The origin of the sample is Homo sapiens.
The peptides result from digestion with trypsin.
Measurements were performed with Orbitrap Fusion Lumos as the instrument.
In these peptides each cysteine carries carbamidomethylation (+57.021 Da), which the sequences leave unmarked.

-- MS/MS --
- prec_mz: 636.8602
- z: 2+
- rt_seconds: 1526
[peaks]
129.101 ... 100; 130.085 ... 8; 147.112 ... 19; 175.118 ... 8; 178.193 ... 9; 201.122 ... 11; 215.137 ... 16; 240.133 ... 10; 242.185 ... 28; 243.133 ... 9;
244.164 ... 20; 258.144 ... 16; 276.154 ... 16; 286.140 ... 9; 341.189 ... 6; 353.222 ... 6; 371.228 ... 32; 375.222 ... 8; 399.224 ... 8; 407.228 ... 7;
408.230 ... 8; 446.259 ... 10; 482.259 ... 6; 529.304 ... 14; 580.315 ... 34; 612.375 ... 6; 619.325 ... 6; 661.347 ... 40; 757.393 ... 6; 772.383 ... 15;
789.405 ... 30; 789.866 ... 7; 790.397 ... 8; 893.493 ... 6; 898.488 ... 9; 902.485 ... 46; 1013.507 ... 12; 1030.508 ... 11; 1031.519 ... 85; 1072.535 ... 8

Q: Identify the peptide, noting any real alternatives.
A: LKELQGSAAVEK, 0.99

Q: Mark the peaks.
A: 147.112 = y1+, 276.154 = y2+, 375.222 = y3+, 446.259 = y4+, 661.347 = y7+, 789.405 = y8+, 902.485 = y9+, 1031.519 = y10+, 580.315 = y11++, 242.185 = b2+, 371.228 = b3+, 612.375 = b5+, 898.488 = b9+, 129.101 = y1-H2O+, 130.085 = y1-NH3+, 258.144 = y2-H2O+, 772.383 = y8-NH3+, 215.137 = internal-EL-CO, 243.133 = internal-EL

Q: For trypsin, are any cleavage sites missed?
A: missed=1; after K2.

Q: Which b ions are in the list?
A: b2, b3, b5 and b9.

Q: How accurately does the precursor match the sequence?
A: theoretical_mz=636.8615; error=-2.1 ppm.